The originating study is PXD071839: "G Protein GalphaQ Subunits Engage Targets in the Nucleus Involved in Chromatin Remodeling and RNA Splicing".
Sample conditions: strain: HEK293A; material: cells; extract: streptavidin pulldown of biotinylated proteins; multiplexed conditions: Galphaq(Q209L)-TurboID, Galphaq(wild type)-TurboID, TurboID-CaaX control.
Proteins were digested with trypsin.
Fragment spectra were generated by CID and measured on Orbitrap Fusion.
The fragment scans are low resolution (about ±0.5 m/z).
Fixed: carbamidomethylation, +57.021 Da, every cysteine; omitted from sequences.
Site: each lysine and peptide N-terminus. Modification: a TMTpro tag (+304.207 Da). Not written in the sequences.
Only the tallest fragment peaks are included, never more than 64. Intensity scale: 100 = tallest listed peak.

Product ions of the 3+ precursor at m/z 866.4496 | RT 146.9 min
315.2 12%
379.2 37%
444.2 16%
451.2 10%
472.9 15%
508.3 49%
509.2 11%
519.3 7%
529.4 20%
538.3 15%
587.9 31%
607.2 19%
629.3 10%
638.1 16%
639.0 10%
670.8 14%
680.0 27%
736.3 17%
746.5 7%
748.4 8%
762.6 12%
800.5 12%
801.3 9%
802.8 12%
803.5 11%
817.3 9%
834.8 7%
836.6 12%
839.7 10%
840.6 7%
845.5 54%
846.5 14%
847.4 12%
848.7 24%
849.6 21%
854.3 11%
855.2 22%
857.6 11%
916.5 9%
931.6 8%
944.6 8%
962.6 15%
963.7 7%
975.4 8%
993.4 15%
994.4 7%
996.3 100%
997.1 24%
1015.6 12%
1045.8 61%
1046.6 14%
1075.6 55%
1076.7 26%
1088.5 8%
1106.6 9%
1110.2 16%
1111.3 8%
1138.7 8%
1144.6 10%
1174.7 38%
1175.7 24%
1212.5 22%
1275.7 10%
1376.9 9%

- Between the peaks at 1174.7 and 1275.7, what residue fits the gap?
  The gap is 101.0, which matches threonine (T), residue mass 101.0.

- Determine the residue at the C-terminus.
  Arginine, i.e. R.

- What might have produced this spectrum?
  TLDNLTIVTTDLEQEVEGM[+15.9949]R (prob. 99%)

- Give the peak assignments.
  y3 at 379.2; y4 at 508.3; y4 M+1 at 509.2; b2 at 519.3; b8²⁺ at 587.9; y5 at 607.2; b10-H2O²⁺ at 680.0; y6 at 736.3; b11²⁺ at 746.5; b4 at 748.4; y16-H2O²⁺ at 916.5; b14²⁺ at 931.6; b6-H2O at 944.6; b6 at 962.6; b6 M+1 at 963.7; y8-H2O at 975.4; y8 at 993.4; y8 M+1 at 994.4; b15²⁺ at 996.3; b16²⁺ at 1045.8; b7 at 1075.6; b7 M+1 at 1076.7; y9-H2O at 1088.5; y9 at 1106.6; b17²⁺ at 1110.2; b18²⁺ at 1138.7; b8 at 1174.7; b8 M+1 at 1175.7; b19²⁺ at 1212.5; b9 at 1275.7; b10 at 1376.9

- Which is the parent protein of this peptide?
  Keratin, type I cytoskeletal 23 (KRT23, Q9C075), residues 181 to 200.